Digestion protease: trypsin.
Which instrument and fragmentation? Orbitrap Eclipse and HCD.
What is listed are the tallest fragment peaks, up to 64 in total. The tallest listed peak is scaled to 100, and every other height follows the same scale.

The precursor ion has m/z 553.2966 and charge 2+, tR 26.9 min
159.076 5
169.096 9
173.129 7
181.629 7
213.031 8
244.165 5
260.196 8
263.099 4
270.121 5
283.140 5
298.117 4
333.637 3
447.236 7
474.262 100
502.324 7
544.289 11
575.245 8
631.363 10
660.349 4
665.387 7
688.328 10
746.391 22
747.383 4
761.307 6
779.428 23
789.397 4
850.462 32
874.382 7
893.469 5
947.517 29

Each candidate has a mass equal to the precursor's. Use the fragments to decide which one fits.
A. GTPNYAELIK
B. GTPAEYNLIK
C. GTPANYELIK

Answer: C, GTPANYELIK.

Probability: 99%
Assigned peaks: b2 159.076, int. PA 169.096, y2 260.196, int. PAN 283.140, y8++ 474.262, y4 502.324, precursor-H2O++ 544.289, int. PANYE 575.245, y5 665.387, int. PANYEL 688.328, y6 779.428, y7 850.462, y8 947.517